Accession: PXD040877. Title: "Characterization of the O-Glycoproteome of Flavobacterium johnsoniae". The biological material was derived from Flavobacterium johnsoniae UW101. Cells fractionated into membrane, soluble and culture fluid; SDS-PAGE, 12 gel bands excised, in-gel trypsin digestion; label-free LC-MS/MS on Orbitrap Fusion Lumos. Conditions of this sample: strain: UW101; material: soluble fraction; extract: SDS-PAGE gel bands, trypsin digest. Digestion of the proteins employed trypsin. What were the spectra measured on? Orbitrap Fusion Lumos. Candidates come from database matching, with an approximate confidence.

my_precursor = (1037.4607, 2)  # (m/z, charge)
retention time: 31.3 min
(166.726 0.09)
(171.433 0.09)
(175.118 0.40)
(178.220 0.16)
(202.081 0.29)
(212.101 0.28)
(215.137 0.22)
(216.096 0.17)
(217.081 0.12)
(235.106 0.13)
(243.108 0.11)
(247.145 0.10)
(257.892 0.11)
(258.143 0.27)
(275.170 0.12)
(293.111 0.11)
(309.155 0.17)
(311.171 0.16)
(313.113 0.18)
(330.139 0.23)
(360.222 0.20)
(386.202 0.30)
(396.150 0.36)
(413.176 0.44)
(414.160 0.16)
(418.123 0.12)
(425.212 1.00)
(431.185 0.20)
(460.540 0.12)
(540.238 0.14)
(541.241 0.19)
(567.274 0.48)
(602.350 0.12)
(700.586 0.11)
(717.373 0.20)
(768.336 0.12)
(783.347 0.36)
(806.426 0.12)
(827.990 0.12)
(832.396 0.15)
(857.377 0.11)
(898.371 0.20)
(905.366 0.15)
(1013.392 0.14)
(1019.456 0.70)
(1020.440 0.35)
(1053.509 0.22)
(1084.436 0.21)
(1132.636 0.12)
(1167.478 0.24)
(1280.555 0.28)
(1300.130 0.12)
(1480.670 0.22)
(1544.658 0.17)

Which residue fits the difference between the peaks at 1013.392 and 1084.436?
The separation is 71.044, consistent with alanine (A) at residue mass 71.037.

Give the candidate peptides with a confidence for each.
SNQTVSLIM(ox)ADDSEYEQK
Confidence: 99%

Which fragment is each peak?
567.274: y(4)+ | 413.176: b(4)-H2O+ | 783.347: y(6)+ | 386.202: y(3)-H2O+ | 202.081: b(2)+ | 1280.555: y(11)-CH4SO+ | 258.143: y(2)-NH3+ | 1167.478: y(10)-CH4SO+ | 330.139: b(3)+ | 1480.670: y(13)-CH4SO+ | 1084.436: y(9)+ | 898.371: y(7)+ | 431.185: b(4)+ | 313.113: b(3)-NH3+ | 1544.658: y(13)+ | 414.160: b(4)-NH3+ | 1013.392: y(8)+ | 275.170: y(2)+